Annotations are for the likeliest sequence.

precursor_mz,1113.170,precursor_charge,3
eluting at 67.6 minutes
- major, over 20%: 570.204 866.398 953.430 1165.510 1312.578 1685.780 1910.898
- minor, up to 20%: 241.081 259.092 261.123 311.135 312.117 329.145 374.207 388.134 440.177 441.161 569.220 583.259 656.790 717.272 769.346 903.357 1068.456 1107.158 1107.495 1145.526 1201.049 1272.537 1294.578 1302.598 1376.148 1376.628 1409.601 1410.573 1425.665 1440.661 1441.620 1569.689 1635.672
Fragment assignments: 1165.510 -> y11, 953.430 -> y9, 1312.578 -> y12, 1910.898 -> y17, 866.398 -> y8, 1685.780 -> y15, 570.204 -> b5-NH3, 259.092 -> EE internal, 1107.495 -> parent-NH3+++, 1302.598 -> y22++, 312.117 -> b3-NH3, 1425.665 -> y13, 241.081 -> EE-H2O internal, 441.161 -> b4-NH3, 329.145 -> b3, 1068.456 -> y10, 1201.049 -> y21-NH3++, 261.123 -> PY internal, 583.259 -> y11++, 717.272 -> b6-NH3, 1440.661 -> y24++, 1410.573 -> b11-NH3, 569.220 -> b5-H2O, 440.177 -> b4-H2O, 374.207 -> PYI internal, 1294.578 -> y12-H2O, 1107.158 -> parent-H2O+++, 388.134 -> EEE internal, 656.790 -> y12++, 769.346 -> y7, 1145.526 -> y20++, 1635.672 -> b13-NH3, 311.135 -> b3-H2O, 903.357 -> b7-NH3, 1569.689 -> y26++, 1272.537 -> b10-H2O
Leading candidate: QAEEEFWQNQHPQPYIFPDSPGGTSYER (99%)
Calculated monoisotopic mass: 3336.4748 Da; Bonds covered: 14 of 27; Protein match: NADH dehydrogenase [ubiquinone] 1 beta subcomplex subunit 9 (Ndufb9, B5DER0); Position in protein: 66-93

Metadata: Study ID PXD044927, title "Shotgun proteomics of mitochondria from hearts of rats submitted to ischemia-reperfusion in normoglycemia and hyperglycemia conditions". Taxon: Rattus norvegicus. Study of how hyperglycemia affects heart sensitivity to ischemia-reperfusion. Isolated rat hearts were perfused ex vivo with normoglycemic or hyperglycemic Krebs-Henseleit buffer and submitted to ischemia-reperfusion, and cardiac mitochondria were analysed by label-free shotgun proteomics. The sample: material: cardiac mitochondria; treatment: ex vivo ischemia-reperfusion; medium: hyperglycemic Krebs-Henseleit buffer. Proteins were cut into peptides with trypsin. Measured on Q Exactive HF.